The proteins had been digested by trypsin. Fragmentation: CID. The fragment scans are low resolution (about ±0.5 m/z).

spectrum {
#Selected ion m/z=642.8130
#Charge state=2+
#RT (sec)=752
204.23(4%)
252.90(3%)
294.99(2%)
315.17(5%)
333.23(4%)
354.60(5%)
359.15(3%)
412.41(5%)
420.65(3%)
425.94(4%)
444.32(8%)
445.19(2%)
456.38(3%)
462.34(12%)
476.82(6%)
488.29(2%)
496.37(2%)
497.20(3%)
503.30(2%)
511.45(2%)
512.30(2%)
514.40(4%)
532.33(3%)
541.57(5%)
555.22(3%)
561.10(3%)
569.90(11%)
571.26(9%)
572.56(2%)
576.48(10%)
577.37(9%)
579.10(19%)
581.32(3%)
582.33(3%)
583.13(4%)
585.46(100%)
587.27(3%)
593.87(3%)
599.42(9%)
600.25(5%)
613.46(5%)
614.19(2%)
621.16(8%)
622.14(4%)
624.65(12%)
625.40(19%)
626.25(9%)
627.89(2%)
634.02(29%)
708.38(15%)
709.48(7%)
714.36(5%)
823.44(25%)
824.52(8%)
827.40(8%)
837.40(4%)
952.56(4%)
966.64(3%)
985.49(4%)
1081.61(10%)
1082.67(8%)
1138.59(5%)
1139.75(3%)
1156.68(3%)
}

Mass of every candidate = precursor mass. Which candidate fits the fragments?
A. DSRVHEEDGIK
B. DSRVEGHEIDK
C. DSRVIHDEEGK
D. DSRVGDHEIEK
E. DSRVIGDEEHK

DSRVIHDEEGK (C). Matched b and y fragment ions: 8 for A, 9 for B, 19 for C, 8 for D and 11 for E.

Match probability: 99%
Labelled peaks: 204.23 y2+, 315.17 y3-H2O+, 333.23 y3+, 359.15 b3+, 444.32 y4-H2O+, 462.34 y4+, 569.90 b10++, 571.26 b5+, 576.48 y10-H2O++, 585.46 y10++, 634.02 precursor-H2O++, 708.38 b6+, 709.48 b6+ M+1, 714.36 y6+, 823.44 b7+, 824.52 b7+ M+1, 827.40 y7+, 952.56 b8+, 1081.61 b9+, 1138.59 b10+, 1139.75 b10+ M+1